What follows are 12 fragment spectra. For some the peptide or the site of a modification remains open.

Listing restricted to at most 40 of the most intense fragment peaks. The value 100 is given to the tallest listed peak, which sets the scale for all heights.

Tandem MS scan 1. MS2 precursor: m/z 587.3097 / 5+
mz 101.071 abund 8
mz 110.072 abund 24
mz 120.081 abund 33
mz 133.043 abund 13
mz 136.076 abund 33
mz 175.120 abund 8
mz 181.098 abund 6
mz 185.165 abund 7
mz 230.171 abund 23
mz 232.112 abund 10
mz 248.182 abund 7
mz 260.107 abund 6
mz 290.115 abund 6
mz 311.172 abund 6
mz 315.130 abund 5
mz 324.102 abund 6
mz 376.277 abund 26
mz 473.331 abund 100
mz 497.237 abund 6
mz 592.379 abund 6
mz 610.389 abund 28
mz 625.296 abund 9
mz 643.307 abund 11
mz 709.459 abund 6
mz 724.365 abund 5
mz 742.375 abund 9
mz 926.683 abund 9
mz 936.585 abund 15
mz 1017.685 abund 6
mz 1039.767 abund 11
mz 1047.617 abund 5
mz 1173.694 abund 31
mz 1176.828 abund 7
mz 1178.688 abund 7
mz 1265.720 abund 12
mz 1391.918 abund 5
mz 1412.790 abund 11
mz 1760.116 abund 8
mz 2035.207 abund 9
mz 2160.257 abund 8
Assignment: unassigned

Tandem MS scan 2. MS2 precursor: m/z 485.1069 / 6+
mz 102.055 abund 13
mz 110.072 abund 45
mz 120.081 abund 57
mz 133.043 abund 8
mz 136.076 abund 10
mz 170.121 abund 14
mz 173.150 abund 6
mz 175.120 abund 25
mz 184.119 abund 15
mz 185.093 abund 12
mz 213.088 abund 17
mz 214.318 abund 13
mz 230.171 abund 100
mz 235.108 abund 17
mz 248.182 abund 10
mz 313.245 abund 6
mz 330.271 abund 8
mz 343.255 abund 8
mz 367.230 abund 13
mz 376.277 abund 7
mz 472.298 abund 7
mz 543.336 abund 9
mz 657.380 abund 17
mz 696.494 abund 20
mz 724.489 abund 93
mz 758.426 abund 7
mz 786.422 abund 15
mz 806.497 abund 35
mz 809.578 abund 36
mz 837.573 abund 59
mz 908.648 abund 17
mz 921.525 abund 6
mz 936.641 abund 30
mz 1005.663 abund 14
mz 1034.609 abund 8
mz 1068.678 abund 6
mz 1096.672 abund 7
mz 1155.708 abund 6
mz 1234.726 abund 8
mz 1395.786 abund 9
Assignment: [TMT6plex]-HK[TMT6plex]LVC[Carbamidomethyl]SPDFESLLDHK[TMT6plex]HR
Match confidence: very high, 99%
Peaks accounted for: 102.055 (imm E), 110.072 (imm H), 120.081 (imm F), 133.043 (imm C(cam)), 175.120 (y1), 184.119 (b1++), 185.093 (int. SP), 213.088 (int. PD), 230.171 (intact tag), 367.230 (b1), 696.494 (a2), 724.489 (b2), 806.497 (y4), 809.578 (a3), 837.573 (b3), 908.648 (a4), 921.525 (y5), 936.641 (b4), 1034.609 (y6), 1068.678 (a5), 1096.672 (b5), 1234.726 (y8), 1395.786 (b8)

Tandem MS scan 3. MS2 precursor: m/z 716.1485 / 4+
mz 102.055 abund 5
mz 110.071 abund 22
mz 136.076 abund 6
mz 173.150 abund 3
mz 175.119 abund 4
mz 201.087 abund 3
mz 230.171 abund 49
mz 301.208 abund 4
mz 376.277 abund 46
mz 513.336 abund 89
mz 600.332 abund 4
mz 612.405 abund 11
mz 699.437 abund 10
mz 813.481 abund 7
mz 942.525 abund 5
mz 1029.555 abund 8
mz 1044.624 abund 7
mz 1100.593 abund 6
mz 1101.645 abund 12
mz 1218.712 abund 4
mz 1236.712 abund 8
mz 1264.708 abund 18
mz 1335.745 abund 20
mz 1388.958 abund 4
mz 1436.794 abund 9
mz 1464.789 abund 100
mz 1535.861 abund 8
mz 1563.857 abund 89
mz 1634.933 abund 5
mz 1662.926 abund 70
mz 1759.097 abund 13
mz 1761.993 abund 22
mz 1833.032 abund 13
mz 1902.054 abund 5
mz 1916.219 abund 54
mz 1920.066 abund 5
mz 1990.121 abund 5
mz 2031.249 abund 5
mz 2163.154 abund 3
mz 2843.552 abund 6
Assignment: [TMT6plex]-ANGQSK[TMT6plex]GYAEVVVASENSVHK[TMT6plex]
Match confidence: very high, 99%
Peaks accounted for: 102.055 (imm E), 110.071 (imm H), 136.076 (imm Y), 201.087 (int. AE), 230.171 (intact tag), 301.208 (b1), 376.277 (y1), 513.336 (y2), 600.332 (b4), 612.405 (y3), 699.437 (y4), 813.481 (y5), 942.525 (y6), 1029.555 (y7), 1044.624 (b6), 1100.593 (y8), 1101.645 (b7), 1236.712 (a8), 1264.708 (b8), 1335.745 (b9), 1436.794 (a10), 1464.789 (b10), 1535.861 (a11), 1563.857 (b11), 1634.933 (a12), 1662.926 (b12), 1761.993 (b13), 1833.032 (b14), 1902.054 (b15-H2O), 1920.066 (b15), 2163.154 (b17)

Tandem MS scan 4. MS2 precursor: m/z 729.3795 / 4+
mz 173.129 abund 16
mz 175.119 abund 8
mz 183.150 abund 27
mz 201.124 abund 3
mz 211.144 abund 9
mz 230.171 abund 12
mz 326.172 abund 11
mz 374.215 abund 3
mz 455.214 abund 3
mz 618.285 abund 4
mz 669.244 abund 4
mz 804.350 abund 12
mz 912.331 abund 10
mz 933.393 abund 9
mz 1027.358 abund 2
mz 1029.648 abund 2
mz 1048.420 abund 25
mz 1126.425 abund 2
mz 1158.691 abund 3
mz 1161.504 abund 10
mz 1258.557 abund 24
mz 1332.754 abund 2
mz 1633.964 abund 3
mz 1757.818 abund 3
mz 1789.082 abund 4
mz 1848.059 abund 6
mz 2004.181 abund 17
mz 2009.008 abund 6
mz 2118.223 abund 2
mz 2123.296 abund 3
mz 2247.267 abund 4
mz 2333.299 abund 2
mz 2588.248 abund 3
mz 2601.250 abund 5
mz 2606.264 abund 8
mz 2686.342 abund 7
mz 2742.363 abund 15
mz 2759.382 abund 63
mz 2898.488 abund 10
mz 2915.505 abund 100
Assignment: [TMT6plex]-SQNLK[TMT6plex]ESSVK[TMT6plex]VDNESC[Carbamidomethyl]C[Carbamidomethyl]SR
Match confidence: high, 90%
Peaks accounted for: 175.119 (y1), 230.171 (intact tag), 669.244 (y5), 912.331 (y7), 1027.358 (y8), 1029.648 (b5), 1126.425 (y9), 1158.691 (b6), 1332.754 (b8), 1789.082 (b10), 2333.299 (b15)

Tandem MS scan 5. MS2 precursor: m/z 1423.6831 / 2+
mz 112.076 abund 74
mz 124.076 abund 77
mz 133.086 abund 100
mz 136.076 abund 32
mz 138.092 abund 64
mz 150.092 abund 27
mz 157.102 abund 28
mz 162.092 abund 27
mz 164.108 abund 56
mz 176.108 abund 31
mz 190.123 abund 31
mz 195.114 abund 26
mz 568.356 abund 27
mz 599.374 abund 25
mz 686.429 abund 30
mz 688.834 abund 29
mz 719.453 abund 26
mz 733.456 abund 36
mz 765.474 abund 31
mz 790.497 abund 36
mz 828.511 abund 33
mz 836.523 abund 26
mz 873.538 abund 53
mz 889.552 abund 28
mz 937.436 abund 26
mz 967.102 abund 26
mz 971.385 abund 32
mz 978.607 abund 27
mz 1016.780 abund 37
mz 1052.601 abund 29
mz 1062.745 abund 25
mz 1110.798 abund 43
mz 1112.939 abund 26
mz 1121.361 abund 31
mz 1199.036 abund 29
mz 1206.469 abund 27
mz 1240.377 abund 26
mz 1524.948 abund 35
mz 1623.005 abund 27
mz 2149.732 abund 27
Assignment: not identified

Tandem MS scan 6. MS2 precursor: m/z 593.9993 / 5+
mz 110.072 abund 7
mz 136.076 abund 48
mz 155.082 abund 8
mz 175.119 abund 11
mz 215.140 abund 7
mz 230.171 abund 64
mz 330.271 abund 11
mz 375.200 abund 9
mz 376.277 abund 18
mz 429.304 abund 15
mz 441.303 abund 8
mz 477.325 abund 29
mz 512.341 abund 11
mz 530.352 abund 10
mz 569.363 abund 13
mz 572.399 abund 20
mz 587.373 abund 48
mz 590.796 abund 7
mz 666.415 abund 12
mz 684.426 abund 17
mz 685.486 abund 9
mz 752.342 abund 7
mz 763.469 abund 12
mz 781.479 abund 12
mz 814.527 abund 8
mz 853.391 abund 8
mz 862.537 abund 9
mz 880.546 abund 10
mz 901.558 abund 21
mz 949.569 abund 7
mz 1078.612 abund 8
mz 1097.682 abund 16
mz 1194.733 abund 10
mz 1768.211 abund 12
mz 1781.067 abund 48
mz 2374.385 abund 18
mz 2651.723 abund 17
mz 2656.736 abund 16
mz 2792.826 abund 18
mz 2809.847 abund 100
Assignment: [TMT6plex]-VLAK[TMT6plex]EVK[TMT6plex]K[TMT6plex]PNLRPISK[TMT6plex]
Match confidence: low, 60%
Peaks accounted for: 230.171 (intact tag), 376.277 (y1)

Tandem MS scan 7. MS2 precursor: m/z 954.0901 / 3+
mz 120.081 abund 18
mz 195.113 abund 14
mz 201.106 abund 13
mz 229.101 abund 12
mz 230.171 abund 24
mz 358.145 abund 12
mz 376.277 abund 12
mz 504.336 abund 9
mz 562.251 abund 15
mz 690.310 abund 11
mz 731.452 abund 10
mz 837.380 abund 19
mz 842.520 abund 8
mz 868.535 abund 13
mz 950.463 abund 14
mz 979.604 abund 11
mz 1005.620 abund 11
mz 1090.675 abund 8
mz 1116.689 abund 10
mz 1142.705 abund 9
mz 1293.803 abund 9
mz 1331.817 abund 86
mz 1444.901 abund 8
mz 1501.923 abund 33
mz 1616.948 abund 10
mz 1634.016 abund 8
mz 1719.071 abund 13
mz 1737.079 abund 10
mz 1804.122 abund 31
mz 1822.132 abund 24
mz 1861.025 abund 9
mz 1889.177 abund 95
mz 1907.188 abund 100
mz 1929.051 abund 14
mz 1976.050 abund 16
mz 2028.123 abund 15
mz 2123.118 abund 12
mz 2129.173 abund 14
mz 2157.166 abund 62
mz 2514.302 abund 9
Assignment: [TMT6plex]-RFGTMSSMSGADDTVYM[Oxidation]EYHSSR
Match confidence: low, 50%
Peaks accounted for: 120.081 (imm F), 230.171 (intact tag), 837.380 (b14++)

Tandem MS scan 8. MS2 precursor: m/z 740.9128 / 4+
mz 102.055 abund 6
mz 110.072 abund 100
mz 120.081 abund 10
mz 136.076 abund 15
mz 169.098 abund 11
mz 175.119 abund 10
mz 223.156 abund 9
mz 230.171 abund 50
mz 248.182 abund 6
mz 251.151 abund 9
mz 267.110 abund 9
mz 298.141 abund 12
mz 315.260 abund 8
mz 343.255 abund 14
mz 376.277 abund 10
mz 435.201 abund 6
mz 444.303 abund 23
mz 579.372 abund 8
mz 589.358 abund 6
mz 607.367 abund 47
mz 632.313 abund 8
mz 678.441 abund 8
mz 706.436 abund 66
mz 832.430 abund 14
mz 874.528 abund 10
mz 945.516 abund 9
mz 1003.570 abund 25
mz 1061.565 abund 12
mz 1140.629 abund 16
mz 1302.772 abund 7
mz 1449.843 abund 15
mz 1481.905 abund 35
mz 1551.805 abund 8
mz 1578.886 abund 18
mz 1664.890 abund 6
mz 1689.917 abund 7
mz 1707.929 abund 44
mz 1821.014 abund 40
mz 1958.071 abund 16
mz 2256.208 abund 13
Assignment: [TMT6plex]-ITYVPAEHLEEFK[TMT6plex]ISLGQQSGR
Match confidence: very high, 99%
Peaks accounted for: 102.055 (imm E), 110.072 (imm H), 120.081 (imm F), 136.076 (imm Y), 169.098 (int. PA), 175.119 (y1), 223.156 (int. HL-CO), 230.171 (intact tag), 251.151 (int. HL), 267.110 (int. EH), 298.141 (int. PAE), 315.260 (a1), 343.255 (b1), 435.201 (int. PAEH), 444.303 (b2), 579.372 (a3), 589.358 (b3-H2O), 607.367 (b3), 632.313 (y6), 678.441 (a4), 706.436 (b4), 832.430 (y8), 874.528 (b6), 945.516 (y9), 1003.570 (b7), 1140.629 (b8), 1302.772 (y10), 1449.843 (y11), 1578.886 (y12), 1689.917 (y13-H2O), 1707.929 (y13), 1821.014 (y14), 1958.071 (y15)

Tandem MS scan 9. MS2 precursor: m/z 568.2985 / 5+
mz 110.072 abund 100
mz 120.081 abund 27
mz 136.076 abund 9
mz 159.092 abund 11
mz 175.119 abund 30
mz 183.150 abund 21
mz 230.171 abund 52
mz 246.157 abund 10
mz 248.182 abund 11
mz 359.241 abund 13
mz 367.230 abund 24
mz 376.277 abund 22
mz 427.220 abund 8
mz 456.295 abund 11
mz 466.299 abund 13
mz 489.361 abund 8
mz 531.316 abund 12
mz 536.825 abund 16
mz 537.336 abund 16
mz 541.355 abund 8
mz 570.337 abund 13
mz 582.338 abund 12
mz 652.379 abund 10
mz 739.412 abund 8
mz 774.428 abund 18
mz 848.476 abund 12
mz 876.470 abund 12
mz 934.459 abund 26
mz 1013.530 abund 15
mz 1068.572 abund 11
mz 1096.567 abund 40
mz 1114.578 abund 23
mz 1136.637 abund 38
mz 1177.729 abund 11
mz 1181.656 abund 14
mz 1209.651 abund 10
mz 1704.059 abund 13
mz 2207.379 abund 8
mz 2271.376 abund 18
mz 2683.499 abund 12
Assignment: [TMT6plex]-NAHVRM[Oxidation]AAAIC[Carbamidomethyl]QYAIQSHNPLAR
Match confidence: high, 85%
Peaks accounted for: 110.072 (imm H), 136.076 (imm Y), 175.119 (y1), 230.171 (intact tag), 246.157 (y2), 359.241 (y3), 456.295 (y4), 570.337 (y5), 1013.530 (b16-H2O++)

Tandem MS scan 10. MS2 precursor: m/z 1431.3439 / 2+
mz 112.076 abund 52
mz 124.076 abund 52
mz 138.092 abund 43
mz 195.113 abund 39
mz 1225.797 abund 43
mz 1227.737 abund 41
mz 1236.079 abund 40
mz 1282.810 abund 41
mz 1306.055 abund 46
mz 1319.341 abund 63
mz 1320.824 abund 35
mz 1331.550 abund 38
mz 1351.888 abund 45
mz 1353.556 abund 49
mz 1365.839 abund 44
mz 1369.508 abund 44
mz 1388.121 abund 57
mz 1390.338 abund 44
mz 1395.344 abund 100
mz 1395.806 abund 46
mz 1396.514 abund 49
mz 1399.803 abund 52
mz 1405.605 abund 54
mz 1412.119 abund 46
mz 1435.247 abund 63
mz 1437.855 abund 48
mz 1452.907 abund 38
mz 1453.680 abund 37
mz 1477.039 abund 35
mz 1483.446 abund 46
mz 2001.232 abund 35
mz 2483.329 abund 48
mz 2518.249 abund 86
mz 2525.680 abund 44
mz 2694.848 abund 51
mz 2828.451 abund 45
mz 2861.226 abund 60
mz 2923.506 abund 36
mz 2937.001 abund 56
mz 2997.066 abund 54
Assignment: [TMT6plex]-RTASTDLK[TMT6plex]QLNQVNFTLPK[TMT6plex]
Match confidence: low, 60%
Peaks accounted for: 2001.232 (y13)

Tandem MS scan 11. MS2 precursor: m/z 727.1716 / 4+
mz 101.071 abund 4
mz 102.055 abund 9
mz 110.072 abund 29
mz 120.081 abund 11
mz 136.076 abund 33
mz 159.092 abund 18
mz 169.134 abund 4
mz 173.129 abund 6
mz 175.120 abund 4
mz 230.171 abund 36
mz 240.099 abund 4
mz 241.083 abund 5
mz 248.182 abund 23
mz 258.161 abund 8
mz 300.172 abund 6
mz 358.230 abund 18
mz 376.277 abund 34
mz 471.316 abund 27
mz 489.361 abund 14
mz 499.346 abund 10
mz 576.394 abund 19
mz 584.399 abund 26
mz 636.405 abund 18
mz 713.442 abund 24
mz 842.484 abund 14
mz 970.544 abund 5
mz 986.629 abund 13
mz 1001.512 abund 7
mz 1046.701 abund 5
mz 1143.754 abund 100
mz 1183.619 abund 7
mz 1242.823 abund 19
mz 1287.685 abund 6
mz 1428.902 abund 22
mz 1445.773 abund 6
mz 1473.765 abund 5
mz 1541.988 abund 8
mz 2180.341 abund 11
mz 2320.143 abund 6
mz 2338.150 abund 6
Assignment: [TMT6plex]-QIIEEQSGSYIWVPAK[TMT6plex]EK[TMT6plex]L
Match confidence: very high, 99%
Peaks accounted for: 101.071 (imm Q), 102.055 (imm E), 136.076 (imm Y), 159.092 (imm W), 230.171 (intact tag), 300.172 (int. IW), 358.230 (b1), 471.316 (b2), 489.361 (y2), 584.399 (b3), 713.442 (b4), 842.484 (b5), 970.544 (b6), 1046.701 (y5), 1143.754 (y6), 1183.619 (b9-H2O), 1242.823 (y7), 1428.902 (y8), 1541.988 (y9)

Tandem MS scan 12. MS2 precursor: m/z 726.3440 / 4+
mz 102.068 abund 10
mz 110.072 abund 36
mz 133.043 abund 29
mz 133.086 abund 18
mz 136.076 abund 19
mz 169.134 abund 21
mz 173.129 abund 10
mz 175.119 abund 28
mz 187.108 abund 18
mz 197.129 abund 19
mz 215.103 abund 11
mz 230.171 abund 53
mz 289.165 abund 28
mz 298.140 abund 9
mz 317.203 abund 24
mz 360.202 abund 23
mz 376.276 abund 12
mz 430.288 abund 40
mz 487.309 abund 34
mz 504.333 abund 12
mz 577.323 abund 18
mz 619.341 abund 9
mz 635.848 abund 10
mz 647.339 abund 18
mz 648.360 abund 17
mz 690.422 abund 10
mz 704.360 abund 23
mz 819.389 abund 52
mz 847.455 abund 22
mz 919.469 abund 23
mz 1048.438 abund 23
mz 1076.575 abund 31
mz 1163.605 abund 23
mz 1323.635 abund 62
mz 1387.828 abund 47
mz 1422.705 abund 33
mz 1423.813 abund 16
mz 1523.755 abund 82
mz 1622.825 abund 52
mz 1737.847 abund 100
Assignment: [TMT6plex]-SIGC[Carbamidomethyl]GDC[Carbamidomethyl]SVDVTVC[Carbamidomethyl]SPK[TMT6plex]EC[Carbamidomethyl]ASR
Match confidence: very high, 99%
Peaks accounted for: 133.043 (imm C(cam)), 175.119 (y1), 187.108 (int. SV), 215.103 (int. VD), 230.171 (intact tag), 317.203 (b1), 430.288 (b2), 487.309 (b3), 619.341 (a4), 647.339 (b4), 704.360 (b5), 819.389 (b6), 1048.438 (b8-H2O), 1076.575 (y7), 1163.605 (y8), 1323.635 (y9), 1422.705 (y10), 1523.755 (y11), 1622.825 (y12), 1737.847 (y13)

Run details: The sample analysed here came from Homo sapiens. The protease here was trypsin. The mass spectrometer was Q Exactive HF-X. These are deconvoluted peaks, so an ion of higher charge, the precursor included, can appear at its 1+ m/z.